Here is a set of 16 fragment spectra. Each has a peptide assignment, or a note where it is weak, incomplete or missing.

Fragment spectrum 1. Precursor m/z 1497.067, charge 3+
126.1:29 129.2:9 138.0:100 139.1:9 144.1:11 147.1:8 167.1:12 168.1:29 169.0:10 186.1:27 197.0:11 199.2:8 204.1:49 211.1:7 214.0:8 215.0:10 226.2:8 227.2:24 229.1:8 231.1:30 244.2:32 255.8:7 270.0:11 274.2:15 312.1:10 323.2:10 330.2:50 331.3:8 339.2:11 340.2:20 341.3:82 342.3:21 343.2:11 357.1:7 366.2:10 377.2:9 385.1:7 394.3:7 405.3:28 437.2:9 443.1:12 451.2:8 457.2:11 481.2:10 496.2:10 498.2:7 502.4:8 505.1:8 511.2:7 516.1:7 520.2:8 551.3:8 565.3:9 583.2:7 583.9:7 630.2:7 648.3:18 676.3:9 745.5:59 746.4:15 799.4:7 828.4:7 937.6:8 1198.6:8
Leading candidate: unassigned

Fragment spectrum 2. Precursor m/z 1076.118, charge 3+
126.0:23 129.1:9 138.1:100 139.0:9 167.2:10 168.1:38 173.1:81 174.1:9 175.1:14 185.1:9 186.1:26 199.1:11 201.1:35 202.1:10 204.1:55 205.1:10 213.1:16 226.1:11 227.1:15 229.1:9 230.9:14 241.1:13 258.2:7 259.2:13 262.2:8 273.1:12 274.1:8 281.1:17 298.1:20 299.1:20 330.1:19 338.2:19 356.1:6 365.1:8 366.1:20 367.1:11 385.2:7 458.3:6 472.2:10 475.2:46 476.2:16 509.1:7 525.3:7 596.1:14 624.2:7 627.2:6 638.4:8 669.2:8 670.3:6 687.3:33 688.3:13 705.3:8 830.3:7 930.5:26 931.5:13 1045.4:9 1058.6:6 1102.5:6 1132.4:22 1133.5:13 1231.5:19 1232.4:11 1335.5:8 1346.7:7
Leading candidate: no confident match

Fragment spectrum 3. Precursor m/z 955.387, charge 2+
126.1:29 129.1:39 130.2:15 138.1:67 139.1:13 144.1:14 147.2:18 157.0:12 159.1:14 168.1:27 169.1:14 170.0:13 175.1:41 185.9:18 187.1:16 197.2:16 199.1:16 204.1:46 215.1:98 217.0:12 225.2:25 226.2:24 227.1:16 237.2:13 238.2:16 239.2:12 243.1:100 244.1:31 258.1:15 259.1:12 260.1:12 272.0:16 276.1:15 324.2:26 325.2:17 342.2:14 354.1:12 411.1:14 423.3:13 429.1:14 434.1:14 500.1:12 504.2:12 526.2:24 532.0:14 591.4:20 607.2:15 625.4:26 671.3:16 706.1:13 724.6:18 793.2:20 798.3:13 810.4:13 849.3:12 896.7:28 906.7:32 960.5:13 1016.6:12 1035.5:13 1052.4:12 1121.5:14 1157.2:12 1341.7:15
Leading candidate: unknown

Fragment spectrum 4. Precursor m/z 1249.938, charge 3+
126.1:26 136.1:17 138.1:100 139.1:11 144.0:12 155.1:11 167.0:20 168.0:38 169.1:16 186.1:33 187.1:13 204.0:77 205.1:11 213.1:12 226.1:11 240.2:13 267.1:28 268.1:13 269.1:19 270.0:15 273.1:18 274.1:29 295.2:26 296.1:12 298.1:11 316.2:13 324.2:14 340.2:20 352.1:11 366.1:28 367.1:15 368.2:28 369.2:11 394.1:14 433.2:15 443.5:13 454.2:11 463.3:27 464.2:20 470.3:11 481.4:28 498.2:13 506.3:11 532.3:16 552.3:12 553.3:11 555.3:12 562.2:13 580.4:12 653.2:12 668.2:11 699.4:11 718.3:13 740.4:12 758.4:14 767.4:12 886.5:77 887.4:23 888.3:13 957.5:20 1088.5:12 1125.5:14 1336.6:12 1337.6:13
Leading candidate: no confident match

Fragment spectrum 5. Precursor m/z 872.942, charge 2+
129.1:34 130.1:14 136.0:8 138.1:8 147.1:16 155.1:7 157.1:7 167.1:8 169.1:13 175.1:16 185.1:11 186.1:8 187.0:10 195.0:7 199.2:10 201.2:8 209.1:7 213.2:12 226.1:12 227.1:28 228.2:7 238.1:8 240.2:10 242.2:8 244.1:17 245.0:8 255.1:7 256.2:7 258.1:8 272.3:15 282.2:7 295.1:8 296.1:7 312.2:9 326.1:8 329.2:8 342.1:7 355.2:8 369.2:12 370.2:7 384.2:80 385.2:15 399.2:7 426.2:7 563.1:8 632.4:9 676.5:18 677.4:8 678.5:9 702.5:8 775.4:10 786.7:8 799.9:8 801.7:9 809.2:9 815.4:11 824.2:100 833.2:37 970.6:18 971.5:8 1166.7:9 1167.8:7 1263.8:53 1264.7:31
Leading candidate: SRAS(ph)PPVPSLVGTSGPR, 0.99
Modified residues: phosphorylation on S4
Protein's organism: Mus musculus
Peak labels:
| m/z | ion |
|---|---|
| 824.2 | precursor-H3PO4(2+) |
| 384.2 | b4-H3PO4 |
| 1263.8 | y13 |
| 1264.7 | y13 M+1 |
| 227.1 | b2-NH3 |
| 970.6 | y10 |
| 676.5 | b6 |
| 244.1 | b2 |
| 175.1 | y1 |
| 272.3 | y2 |
| 385.2 | b4-H3PO4 M+1 |
| 226.1 | b2-H2O |
| 775.4 | b7 |
| 312.2 | y3-NH3 |
| 1166.7 | y12 |
| 632.4 | y13(2+) |
| 971.5 | y10 M+1 |
| 702.5 | y15-H3PO4(2+) |
| 329.2 | y3 |
| 399.2 | y4-NH3 |
| 1167.8 | y12 M+1 |
| 255.1 | y2-NH3 |
| 157.1 | y1-H2O |

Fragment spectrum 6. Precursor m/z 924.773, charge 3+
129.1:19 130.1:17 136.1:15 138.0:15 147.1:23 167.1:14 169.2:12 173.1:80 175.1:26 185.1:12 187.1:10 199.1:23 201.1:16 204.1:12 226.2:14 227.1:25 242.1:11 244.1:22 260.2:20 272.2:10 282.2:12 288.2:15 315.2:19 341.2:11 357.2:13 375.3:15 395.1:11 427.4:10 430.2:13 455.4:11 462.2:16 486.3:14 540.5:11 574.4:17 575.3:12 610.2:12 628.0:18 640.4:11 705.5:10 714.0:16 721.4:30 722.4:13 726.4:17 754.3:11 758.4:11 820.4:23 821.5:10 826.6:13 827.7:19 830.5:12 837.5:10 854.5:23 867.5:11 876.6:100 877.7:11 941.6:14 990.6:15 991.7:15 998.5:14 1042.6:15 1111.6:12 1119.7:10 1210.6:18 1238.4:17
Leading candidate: SLPELDRDKS(ph)DSETEGLVFAQDLK, 0.40 or SLPELDRDKSDS(ph)ETEGLVFAQDLK, 0.35 or SLPELDRDKSDSET(ph)EGLVFAQDLK, 0.20
These differ only in where the modification sits.
Protein's organism: Mus musculus
Peak labels (best match):
| m/z | ion |
|---|---|
| 876.6 | b23(3+) |
| 173.1 | a2 |
| 721.4 | y6 |
| 820.4 | y7 |
| 147.1 | y1 |
| 260.2 | y2 |
| 129.1 | y1-H2O |
| 574.4 | y5 |
| 201.1 | b2 |
| 990.6 | y9 |
| 375.3 | y3 |
| 722.4 | y6 M+1 |
| 357.2 | y3-H2O |
| 427.4 | b4 |
| 821.5 | y7 M+1 |
| 1119.7 | y10 |

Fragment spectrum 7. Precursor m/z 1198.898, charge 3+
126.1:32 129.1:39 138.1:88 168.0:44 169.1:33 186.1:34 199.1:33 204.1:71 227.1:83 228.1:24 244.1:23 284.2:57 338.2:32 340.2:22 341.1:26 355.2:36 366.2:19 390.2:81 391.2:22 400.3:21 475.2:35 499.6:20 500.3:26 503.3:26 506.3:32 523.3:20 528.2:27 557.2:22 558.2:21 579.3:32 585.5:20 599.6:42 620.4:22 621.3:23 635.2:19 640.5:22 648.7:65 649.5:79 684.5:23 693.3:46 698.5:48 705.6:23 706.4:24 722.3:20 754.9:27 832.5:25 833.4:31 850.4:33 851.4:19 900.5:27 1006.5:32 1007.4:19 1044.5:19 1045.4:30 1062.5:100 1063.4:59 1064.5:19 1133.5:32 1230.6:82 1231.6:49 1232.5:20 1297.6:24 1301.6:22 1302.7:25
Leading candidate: SLHTAS(ph)PSHGIQVLPEYLPADAPAPDQTDSSGQK, 0.70 or SLHT(ph)ASPSHGIQVLPEYLPADAPAPDQTDSSGQK, 0.20 or S(ph)LHTASPSHGIQVLPEYLPADAPAPDQTDSSGQK, 0.05
These differ only in where the modification sits.
Protein's organism: Mus musculus
Peak labels (best match):
| m/z | ion |
|---|---|
| 1062.5 | y10 |
| 138.1 | y2(2+) |
| 1230.6 | y12 |
| 649.5 | b13-H3PO4(2+) |
| 1063.4 | y10 M+1 |
| 698.5 | b13(2+) |
| 129.1 | y1-H2O |
| 850.4 | y8 |
| 1133.5 | y11 |
| 338.2 | b3 |
| 579.3 | b6-H3PO4 |
| 1006.5 | b18(2+) |
| 506.3 | y5 |
| 833.4 | y8-NH3 or a8 |
| 1045.4 | y10-NH3 or b19-H2O(2+) |
| 528.2 | b10(2+) |
| 900.5 | b9-H3PO4 or b17-H3PO4(2+) |
| 832.5 | y8-H2O |
| 1297.6 | b13-H3PO4 |
| 621.3 | y6 |
| 1301.6 | y13 |
| 499.6 | b9(2+) |
| 722.3 | y7 |
| 851.4 | y8 M+1 |

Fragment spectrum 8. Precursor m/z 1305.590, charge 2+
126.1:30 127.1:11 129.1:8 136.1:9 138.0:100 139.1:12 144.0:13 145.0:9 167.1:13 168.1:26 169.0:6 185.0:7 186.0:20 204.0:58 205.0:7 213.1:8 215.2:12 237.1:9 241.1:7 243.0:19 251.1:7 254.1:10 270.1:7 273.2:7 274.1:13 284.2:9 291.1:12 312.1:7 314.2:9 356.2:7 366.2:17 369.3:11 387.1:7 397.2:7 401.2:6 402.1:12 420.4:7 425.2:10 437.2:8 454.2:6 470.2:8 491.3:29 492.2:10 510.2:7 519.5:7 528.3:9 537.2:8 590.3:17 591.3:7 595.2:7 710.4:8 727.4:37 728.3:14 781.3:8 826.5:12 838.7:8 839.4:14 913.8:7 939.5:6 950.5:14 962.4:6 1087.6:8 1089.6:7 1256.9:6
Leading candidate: unassigned

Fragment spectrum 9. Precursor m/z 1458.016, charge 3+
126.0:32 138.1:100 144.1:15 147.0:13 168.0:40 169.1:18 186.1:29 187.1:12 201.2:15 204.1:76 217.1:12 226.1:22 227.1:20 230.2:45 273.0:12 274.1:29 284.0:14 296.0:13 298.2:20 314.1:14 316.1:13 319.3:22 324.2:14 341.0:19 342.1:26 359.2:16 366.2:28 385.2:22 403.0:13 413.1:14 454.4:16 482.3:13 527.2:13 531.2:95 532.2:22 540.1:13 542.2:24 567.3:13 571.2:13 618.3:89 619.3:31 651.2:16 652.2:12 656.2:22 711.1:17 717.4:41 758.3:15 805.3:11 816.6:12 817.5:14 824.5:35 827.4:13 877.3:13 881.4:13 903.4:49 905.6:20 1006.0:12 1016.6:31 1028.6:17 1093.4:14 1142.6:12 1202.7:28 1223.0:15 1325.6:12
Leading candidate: no reliable match

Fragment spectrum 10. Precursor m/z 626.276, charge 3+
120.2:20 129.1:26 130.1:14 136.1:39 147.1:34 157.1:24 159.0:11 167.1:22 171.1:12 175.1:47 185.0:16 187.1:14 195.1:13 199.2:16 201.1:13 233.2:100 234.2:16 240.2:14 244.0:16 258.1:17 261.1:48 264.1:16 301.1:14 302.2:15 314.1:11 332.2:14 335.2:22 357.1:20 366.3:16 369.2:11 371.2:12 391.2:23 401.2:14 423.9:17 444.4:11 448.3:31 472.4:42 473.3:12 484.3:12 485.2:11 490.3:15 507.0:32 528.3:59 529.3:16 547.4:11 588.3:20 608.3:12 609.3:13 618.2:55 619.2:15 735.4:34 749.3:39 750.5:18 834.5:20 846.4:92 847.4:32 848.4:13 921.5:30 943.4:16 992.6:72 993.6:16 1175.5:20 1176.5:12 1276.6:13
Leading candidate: SSSGLATYS(ph)PPMGAVSER, 0.55 or SS(ph)SGLATYSPPMGAVSER, 0.20 or S(ph)SSGLATYSPPMGAVSER, 0.15 or SSSGLAT(ph)YSPPMGAVSER, 0.05
These differ only in where the modification sits.
Protein's organism: Mus musculus
Peak labels (best match):
| m/z | ion |
|---|---|
| 846.4 | y8 |
| 618.2 | y6 |
| 175.1 | b2 or y1 |
| 472.4 | y9(2+) |
| 749.3 | y7 |
| 136.1 | Imm-Y |
| 147.1 | a2 |
| 507.0 | y10-H3PO4(2+) or b10-H2O(2+) |
| 847.4 | y8 M+1 |
| 157.1 | b2-H2O or y1-H2O |
| 391.2 | y3 |
| 1175.5 | y11-H3PO4 |
| 588.3 | y11-H3PO4(2+) |
| 750.5 | y7 M+1 |
| 423.9 | y8(2+) |
| 244.0 | b3-H2O |
| 943.4 | y9 |
| 619.2 | y6 M+1 |
| 490.3 | y4 |
| 301.1 | b4-H2O |
| 1276.6 | y12-H3PO4 |
| 1176.5 | y11-H3PO4 M+1 |

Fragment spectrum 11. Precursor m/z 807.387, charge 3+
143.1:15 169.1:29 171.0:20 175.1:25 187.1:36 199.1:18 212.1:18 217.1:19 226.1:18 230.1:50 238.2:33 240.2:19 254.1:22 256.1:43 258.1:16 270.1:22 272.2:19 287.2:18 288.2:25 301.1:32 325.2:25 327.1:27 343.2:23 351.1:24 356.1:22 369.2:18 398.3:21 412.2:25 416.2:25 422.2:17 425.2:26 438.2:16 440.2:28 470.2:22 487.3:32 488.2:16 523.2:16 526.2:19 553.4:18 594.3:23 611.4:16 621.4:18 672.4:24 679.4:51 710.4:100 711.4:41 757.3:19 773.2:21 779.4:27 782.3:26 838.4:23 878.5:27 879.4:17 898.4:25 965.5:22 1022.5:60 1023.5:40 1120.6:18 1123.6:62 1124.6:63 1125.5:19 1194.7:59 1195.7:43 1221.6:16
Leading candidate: ADTQAVSSPASLATGSVS(ph)PSTHLR, 0.98
Modified residues: phosphorylation on S18
Protein's organism: Mus musculus
Peak labels:
| m/z | ion |
|---|---|
| 710.4 | y6 |
| 1123.6 | b23(2+) or y11-H3PO4 |
| 1022.5 | y10-H3PO4 |
| 679.4 | b15(2+) |
| 711.4 | y6 M+1 |
| 1023.5 | y10-H3PO4 M+1 |
| 187.1 | b2 |
| 487.3 | b5 |
| 169.1 | b2-H2O |
| 779.4 | y7-H3PO4 |
| 878.5 | y8-H3PO4 |
| 425.2 | y3 |
| 782.3 | y15(2+) or y16-H3PO4(2+) |
| 416.2 | b4 |
| 288.2 | y2 or b3 |
| 175.1 | y1 |
| 965.5 | y9-H3PO4 |
| 270.1 | b3-H2O or y2-H2O |
| 470.2 | b5-NH3 |
| 398.3 | b4-H2O |
| 526.2 | y4 |
| 1120.6 | y10 |
| 879.4 | y8-H3PO4 M+1 |
| 1221.6 | y11 |
| 611.4 | y11(2+) |

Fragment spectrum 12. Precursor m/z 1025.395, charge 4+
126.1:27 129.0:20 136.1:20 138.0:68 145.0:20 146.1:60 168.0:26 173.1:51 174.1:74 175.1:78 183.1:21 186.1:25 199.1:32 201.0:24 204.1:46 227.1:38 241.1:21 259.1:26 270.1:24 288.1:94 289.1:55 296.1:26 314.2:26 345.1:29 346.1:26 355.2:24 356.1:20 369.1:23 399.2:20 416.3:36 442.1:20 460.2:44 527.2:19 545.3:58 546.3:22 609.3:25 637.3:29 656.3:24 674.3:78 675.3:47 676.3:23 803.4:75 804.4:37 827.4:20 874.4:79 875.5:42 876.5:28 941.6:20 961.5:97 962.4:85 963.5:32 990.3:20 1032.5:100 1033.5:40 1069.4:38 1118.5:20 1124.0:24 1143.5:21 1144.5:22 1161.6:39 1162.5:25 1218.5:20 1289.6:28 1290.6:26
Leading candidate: not identified

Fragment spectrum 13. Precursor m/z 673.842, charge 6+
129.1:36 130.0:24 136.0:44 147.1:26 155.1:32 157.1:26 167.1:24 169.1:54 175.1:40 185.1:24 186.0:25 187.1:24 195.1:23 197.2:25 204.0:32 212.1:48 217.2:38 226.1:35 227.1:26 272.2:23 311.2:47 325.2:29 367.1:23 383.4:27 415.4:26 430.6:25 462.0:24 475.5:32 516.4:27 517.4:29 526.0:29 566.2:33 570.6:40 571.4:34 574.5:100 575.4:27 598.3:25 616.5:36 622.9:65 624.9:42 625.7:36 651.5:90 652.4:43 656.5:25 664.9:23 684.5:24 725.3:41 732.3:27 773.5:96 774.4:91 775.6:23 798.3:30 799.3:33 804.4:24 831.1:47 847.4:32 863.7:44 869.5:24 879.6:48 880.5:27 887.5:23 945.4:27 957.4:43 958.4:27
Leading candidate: no peptide assigned

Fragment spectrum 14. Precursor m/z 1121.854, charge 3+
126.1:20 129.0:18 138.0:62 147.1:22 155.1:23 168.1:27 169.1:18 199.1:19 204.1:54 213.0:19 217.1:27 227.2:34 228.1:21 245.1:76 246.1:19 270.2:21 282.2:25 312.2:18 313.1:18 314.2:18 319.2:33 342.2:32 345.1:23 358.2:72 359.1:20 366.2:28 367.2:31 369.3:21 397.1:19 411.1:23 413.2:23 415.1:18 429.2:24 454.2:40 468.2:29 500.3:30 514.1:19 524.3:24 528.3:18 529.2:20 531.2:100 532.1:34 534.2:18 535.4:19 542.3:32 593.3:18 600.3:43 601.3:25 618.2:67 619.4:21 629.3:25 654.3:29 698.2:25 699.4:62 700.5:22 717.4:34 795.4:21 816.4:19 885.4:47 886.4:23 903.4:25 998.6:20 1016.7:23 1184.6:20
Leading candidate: no confident match

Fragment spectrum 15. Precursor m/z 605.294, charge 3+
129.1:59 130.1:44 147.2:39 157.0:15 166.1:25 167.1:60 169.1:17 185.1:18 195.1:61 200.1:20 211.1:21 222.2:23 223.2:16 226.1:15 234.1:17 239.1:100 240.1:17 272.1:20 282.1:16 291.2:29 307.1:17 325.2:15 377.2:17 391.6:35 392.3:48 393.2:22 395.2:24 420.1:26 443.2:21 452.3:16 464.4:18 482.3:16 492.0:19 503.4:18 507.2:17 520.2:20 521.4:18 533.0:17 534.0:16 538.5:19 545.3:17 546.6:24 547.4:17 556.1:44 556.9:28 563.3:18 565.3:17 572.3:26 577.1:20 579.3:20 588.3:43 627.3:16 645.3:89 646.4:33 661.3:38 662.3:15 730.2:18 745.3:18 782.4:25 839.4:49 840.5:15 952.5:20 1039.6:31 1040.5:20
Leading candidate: no reliable match

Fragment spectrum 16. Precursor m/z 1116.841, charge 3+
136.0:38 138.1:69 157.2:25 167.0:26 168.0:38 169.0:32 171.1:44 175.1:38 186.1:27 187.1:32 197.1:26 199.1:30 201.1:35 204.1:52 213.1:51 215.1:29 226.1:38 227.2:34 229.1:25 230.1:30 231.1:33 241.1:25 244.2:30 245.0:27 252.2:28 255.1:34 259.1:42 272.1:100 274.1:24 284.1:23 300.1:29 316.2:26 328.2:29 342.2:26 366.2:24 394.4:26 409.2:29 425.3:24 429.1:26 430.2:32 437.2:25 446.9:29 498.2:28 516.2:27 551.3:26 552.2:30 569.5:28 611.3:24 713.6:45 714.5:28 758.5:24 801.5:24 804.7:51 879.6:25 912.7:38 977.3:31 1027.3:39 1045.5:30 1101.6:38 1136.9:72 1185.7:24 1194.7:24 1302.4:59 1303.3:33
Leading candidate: none found

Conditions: The sample under study is from Mus musculus. The instrument in this experiment was Orbitrap Fusion Lumos. Fragment tolerance: 0.5 m/z.